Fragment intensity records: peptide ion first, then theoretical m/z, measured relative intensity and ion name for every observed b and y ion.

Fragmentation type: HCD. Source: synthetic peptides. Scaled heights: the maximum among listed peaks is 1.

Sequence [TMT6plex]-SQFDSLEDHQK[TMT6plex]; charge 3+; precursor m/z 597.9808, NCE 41
317.202 | 0.160 "b1"
321.200 | 0.260 "y3++"
376.276 | 0.820 "y1"
378.714 | 0.060 "y4++"
443.235 | 0.020 "y5++"
445.261 | 0.450 "b2"
499.777 | 0.020 "y6++"
504.334 | 0.950 "y2"
543.293 | 0.030 "y7++"
592.329 | 0.200 "b3"
641.393 | 0.290 "y3"
644.804 | 0.040 "b9++"
707.356 | 1.000 "b4"
708.833 | 0.020 "b10++"
756.420 | 0.140 "y4"
794.388 | 0.640 "b5"
885.463 | 0.090 "y5"
907.472 | 0.150 "b6"
998.547 | 0.020 "y6"
1036.515 | 0.110 "b7"
1085.579 | 0.030 "y7"
1151.542 | 0.290 "b8"
1200.606 | 0.020 "y8"

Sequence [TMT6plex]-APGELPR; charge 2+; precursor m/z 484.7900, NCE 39
175.119 | 0.420 "y1"
272.172 | 0.270 "y2"
301.207 | 0.870 "b1"
334.690 | 0.050 "y6++"
385.256 | 0.430 "y3"
398.260 | 0.010 "b2"
455.282 | 0.110 "b3"
514.298 | 0.030 "y4"
571.320 | 0.070 "y5"
584.324 | 1.000 "b4"
668.373 | 0.790 "y6"
697.408 | 0.410 "b5"

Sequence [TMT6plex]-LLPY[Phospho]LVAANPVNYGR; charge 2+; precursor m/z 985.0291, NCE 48
175.119 | 0.170 "y1"
232.140 | 0.060 "y2"
343.254 | 1.000 "b1"
395.204 | 0.070 "y3"
456.338 | 0.370 "b2"
509.247 | 0.050 "y4"
553.391 | 0.020 "b3"
608.315 | 0.020 "y5"
705.368 | 0.140 "y6"
796.421 | 0.060 "b4"
819.411 | 0.030 "y7"
890.448 | 0.040 "y8"
909.505 | 0.060 "b5"
961.485 | 0.060 "y9"
1008.573 | 0.020 "b6"
1060.553 | 0.020 "y10"
1079.610 | 0.010 "b7"
1173.637 | 0.010 "y11"

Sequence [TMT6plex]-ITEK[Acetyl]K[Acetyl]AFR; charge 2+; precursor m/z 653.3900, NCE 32
175.119 | 0.510 "y1"
322.187 | 0.070 "y2"
343.254 | 0.620 "b1"
393.224 | 0.130 "y3"
444.302 | 0.100 "b2"
457.281 | 0.320 "b5++"
492.800 | 0.130 "b6++"
563.330 | 0.060 "y4"
573.345 | 0.290 "b3"
733.436 | 0.380 "y5"
743.450 | 0.260 "b4"
862.478 | 0.110 "y6"
913.556 | 0.340 "b5"
963.526 | 1.000 "y7"
984.593 | 0.440 "b6"
1131.661 | 0.190 "b7"

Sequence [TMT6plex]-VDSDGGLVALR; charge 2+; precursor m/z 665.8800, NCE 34
175.119 | 0.580 "y1"
329.239 | 0.240 "b1"
359.240 | 0.110 "y3"
444.266 | 0.500 "b2"
646.325 | 0.720 "b4"
685.436 | 1.000 "y7"
760.367 | 0.300 "b6"
800.462 | 0.080 "y8"
873.452 | 0.510 "b7"
887.495 | 0.540 "y9"
972.520 | 0.300 "b8"
1002.521 | 0.400 "y10"
1043.557 | 0.270 "b9"
1156.641 | 0.200 "b10"

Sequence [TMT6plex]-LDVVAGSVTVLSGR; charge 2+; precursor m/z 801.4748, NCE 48
175.119 | 0.230 "y1"
232.140 | 0.070 "y2"
319.172 | 0.080 "y3"
343.254 | 0.190 "b1"
432.257 | 0.050 "y4"
458.281 | 1.000 "b2"
531.325 | 0.050 "y5"
557.350 | 0.340 "b3"
632.373 | 0.040 "y6"
656.418 | 0.300 "b4"
727.455 | 0.130 "b5"
784.477 | 0.130 "b6"
871.509 | 0.140 "b7"
875.495 | 0.040 "y9"
946.532 | 0.050 "y10"
1045.600 | 0.030 "y11"
1144.668 | 0.070 "y12"
1259.695 | 0.030 "y13"

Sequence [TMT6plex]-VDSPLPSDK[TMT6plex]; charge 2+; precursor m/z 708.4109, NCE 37
329.239 | 0.240 "b1"
338.197 | 0.020 "y4++"
376.276 | 0.680 "y1"
443.266 | 0.040 "y6++"
444.266 | 0.910 "b2"
491.303 | 0.100 "y2"
531.298 | 0.340 "b3"
578.335 | 0.050 "y3"
628.350 | 0.090 "b4"
675.387 | 1.000 "y4"
741.434 | 0.390 "b5"
788.472 | 0.080 "y5"
885.524 | 0.280 "y6"
925.519 | 0.030 "b7"
972.556 | 0.330 "y7"
1040.546 | 0.210 "b8"
1087.583 | 0.140 "y8"

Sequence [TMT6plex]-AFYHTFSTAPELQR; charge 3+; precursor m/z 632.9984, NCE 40
175.119 | 0.252 "y1"
301.207 | 0.232 "b1"
303.178 | 0.040 "y2"
321.682 | 0.030 "y5++"
374.703 | 0.252 "b4++"
416.262 | 0.081 "y3"
425.226 | 0.212 "b5++"
448.276 | 0.727 "b2"
498.761 | 0.030 "b6++"
524.775 | 0.030 "y9++"
542.277 | 0.010 "b7++"
545.304 | 0.051 "y4"
575.299 | 0.030 "y10++"
611.339 | 1.000 "b3"
642.357 | 0.283 "y5"
713.394 | 0.111 "y6"
748.398 | 0.061 "b4"
814.442 | 0.121 "y7"
901.474 | 0.202 "y8"
1048.542 | 0.101 "y9"
1149.590 | 0.040 "y10"

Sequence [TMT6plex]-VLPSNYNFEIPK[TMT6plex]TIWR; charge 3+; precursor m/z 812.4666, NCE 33
175.119 | 0.260 "y1"
329.239 | 0.720 "b1"
361.198 | 0.080 "y2"
442.323 | 1.000 "b2"
474.282 | 0.040 "y3"
515.324 | 0.420 "y6++"
539.375 | 0.010 "b3"
571.866 | 0.430 "y7++"
575.330 | 0.060 "y4"
626.407 | 0.100 "b4"
636.387 | 0.070 "y8++"
709.922 | 0.120 "y9++"
740.450 | 0.430 "b5"
766.943 | 0.090 "y10++"
848.475 | 0.070 "y11++"
903.514 | 0.130 "b6"
905.496 | 0.060 "y12++"
931.035 | 0.030 "b12++"
932.588 | 0.020 "y5"
949.012 | 0.050 "y13++"
981.559 | 0.030 "b13++"
997.539 | 0.660 "y14++"
1017.557 | 0.180 "b7"
1029.641 | 0.570 "y6"
1038.101 | 0.040 "b14++"
1054.081 | 0.260 "y15++"
1131.140 | 0.090 "b15++"
1142.725 | 0.100 "y7"
1164.625 | 0.030 "b8"
1271.767 | 0.070 "y8"
1293.668 | 0.100 "b9"
1406.752 | 0.030 "b10"
1418.836 | 0.040 "y9"
1532.879 | 0.030 "y10"

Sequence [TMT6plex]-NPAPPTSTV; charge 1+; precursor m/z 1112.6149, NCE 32
344.213 | 0.310 "b1"
441.266 | 0.150 "b2"
504.266 | 0.060 "y5"
512.303 | 0.720 "b3"
601.319 | 1.000 "y6"
609.356 | 0.040 "b4"
672.356 | 0.010 "y7"
769.409 | 0.080 "y8"
807.456 | 0.030 "b6"
894.488 | 0.030 "b7"
995.536 | 0.020 "b8"